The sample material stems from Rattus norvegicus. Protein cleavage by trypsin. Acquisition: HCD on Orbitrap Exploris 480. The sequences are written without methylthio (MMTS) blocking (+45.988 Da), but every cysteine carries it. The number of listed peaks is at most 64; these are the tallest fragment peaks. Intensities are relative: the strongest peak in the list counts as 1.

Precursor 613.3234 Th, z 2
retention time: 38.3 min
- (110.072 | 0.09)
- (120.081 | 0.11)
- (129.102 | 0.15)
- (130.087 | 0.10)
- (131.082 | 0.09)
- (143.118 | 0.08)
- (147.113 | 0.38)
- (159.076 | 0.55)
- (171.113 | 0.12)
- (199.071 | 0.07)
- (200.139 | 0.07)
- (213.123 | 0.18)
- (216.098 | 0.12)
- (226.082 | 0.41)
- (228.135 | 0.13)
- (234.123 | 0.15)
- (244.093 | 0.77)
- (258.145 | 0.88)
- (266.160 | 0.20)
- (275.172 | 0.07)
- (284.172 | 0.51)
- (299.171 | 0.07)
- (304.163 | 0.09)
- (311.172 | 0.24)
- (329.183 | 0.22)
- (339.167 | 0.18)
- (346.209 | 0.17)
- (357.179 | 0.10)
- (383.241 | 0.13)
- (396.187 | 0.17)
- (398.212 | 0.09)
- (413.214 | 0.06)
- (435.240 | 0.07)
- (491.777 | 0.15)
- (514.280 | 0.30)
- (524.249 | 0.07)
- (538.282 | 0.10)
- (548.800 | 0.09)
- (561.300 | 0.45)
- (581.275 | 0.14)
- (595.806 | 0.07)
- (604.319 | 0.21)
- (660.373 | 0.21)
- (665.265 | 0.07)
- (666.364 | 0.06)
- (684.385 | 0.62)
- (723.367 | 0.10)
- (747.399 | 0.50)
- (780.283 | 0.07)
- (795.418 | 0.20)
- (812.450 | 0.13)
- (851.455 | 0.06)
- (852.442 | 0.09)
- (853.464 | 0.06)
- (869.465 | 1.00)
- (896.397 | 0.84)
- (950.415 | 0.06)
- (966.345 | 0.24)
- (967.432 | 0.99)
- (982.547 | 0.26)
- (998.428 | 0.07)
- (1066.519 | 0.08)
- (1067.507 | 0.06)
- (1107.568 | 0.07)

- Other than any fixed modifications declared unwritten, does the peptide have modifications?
  No, none to report.

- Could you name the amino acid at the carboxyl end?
  Residue: lysine (K).

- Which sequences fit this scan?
  ENLGQGIMVHK 0.99

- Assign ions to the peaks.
    110.072 imm(H)
  129.102 y1-H2O
  130.087 y1-NH3
  143.118 LG-CO internal
  147.113 y1
  171.113 LG internal
  200.139 NL-CO internal
  216.098 a2
  226.082 b2-H2O
  228.135 NL internal
  244.093 b2
  266.160 y2-H2O
  284.172 y2
  299.171 LGQ internal
  329.183 a3
  339.167 b3-H2O
  357.179 b3
  383.241 y3
  396.187 b4-H2O
  398.212 y7-NH3++
  413.214 NLGQ internal
  435.240 y8++
  491.777 y9++
  514.280 y4
  524.249 b5-H2O
  548.800 y10++
  604.319 parent-H2O++
  684.385 y6
  795.418 y7-NH3
  812.450 y7
  852.442 y8-NH3
  869.465 y8
  982.547 y9
Apparently also in the isolation window: TGVACSVSQAQK, 2+, precursor 612.79. Ions: b2 159.076, b3 258.145, y2 275.172, y3 346.209, y5 561.300, y7 747.399, y8 896.397, y9 967.432